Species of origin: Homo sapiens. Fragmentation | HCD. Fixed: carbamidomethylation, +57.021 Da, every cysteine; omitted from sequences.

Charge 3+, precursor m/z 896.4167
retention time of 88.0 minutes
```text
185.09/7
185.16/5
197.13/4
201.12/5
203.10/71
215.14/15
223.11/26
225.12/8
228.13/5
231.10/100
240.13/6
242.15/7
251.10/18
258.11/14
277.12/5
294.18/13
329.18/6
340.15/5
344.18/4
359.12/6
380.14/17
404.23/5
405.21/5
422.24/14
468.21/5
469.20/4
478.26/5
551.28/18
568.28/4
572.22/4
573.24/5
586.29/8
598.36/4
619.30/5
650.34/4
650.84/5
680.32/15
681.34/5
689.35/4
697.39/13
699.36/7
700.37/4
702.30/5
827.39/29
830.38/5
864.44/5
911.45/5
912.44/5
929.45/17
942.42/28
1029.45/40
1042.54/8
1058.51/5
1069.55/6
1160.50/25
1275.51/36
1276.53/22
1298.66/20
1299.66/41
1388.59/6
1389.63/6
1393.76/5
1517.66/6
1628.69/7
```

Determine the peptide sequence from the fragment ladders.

The neutral mass of the precursor (m/z 896.4167, 3+) is 2686.228 Da.

We read the y series from the C-terminus, starting from water plus a proton (19.018):
y2 294.18: +275.16 = possibly F + K (order not shown)
y3 422.24: +128.06 = Q
y4 551.28: +129.04 = E
y5 680.32: +129.04 = E
y6 827.39: +147.07 = F
y7 942.42: +115.03 = D
y8 1029.45: +87.03 = S
y9 1160.50: +131.05 = M
y10 1275.51: +115.01 = D
y11 1388.59: +113.08 = L/I
Taking the last y ion from MH+ leaves 1298.65 = a gap of unknown composition

Reading from the N-terminal end, the b series starts at a proton (1.007):
b2 231.10: +230.09 = possibly E + T, or M + V (order not shown)
b3 344.18: +113.08 = L/I
b5 573.24: +229.06 = possibly D + N (order not shown)
b6 702.30: +129.06 = E
b7 830.38: +128.08 = K
b8 929.45: +99.07 = V
b9 1042.54: +113.09 = L/I
b11 1299.66: +257.12 = possibly A + W, or E + K, or E + Q (order not shown)

Partial sequence: [gap 230.09]L[gap 229.06]EKVL[gap 257.12]LDMSDFEEQ[gap 275.16]. Each L may be isoleucine.

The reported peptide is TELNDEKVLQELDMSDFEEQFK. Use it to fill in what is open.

TE accounts for the 230.09 gap (calc. 230.090).
ND accounts for the 229.06 gap (calc. 229.070).
QE accounts for the 257.12 gap (calc. 257.101).
FK accounts for the 275.16 gap (calc. 275.163).
Total: 2686.232 Da calculated, 2686.228 Da from the precursor.

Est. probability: 99%
Labelled peaks: a2 203.10, internal-LN 228.13, b2 231.10, internal-LQ 242.15, internal-QE 258.11, internal-FE 277.12, y2 294.18, b3 344.18, internal-NDE 359.12, y3-H2O 404.23, y3-NH3 405.21, y3 422.24, y4 551.28, b5 573.24, y5 680.32, b6 702.30, y6 827.39, b7 830.38, b8-H2O 911.45, b8-NH3 912.44, b8 929.45, y7 942.42, y8 1029.45, b9 1042.54, y9 1160.50, y10 1275.51, b11 1299.66, y11 1388.59, y12 1517.66, y13-NH3 1628.69